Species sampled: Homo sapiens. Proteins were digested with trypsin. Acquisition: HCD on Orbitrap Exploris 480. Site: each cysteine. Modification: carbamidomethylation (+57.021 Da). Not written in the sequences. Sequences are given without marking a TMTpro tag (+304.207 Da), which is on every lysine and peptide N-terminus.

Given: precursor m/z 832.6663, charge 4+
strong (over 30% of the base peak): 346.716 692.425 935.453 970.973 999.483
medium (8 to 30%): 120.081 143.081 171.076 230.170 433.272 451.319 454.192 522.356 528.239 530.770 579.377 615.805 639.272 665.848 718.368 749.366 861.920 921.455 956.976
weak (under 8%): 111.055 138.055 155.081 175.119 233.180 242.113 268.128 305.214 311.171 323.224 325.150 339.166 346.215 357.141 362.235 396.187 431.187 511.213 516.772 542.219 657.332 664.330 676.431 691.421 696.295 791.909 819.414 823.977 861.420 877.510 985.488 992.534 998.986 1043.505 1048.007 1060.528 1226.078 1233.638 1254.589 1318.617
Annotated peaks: 451.319 y(1) +K, 522.356 y(2) +A, 579.377 y(3) +G, 692.425 y(4) +P[Oxidation], 346.716 y(4)(2+), 877.510 y(6) +GQ, 992.534 y(7) +D, 1233.638 y(10) +P[Oxidation]GA, 665.848 y(11)(2+) +P, 362.235 b(1) +G, 433.272 b(2) +A, 718.368 b(5) +P[Oxidation]GD, 1060.528 b(8) +RGE, 530.770 b(8)(2+), 615.805 b(10)(2+) +P[Oxidation]G, 664.330 b(11)(2+) +P, 749.366 b(13)(2+) +P[Oxidation]G, 861.920 b(16)(2+) +PAG, 935.453 b(17)(2+) +F, 970.973 b(18)(2+) +A, 999.483 b(19)(2+) +G, 1048.007 b(20)(2+) +P, 1226.078 b(24)(2+), 1254.589 b(25)(2+) +G, 1318.617 b(26)(2+) +Q, 657.332 y(11)-NH3(2+), 1043.505 b(8)-NH3, 143.081 int(P[Oxidation]G-CO), 155.081 int(GP), 171.076 int(P[Oxidation]G), 242.113 int(QP[Oxidation]), 268.128 int(P[Oxidation]GP), 325.150 int(GPP[Oxidation]G), 339.166 int(P[Oxidation]GPA), 357.141 int(AP[Oxidation]GD), 396.187 int(P[Oxidation]GPAG), 454.192 int(PP[Oxidation]GAD), 511.213 int(PP[Oxidation]GADG), 542.219 int(P[Oxidation]GADGQ), 120.081 F immonium, 305.214 intact tag
Peptide call: GAP[Oxidation]GDRGEP[Oxidation]GPP[Oxidation]GPAGFAGPP[Oxidation]GADGQP[Oxidation]GAK, favoured
Measured neutral mass: 3326.636 Da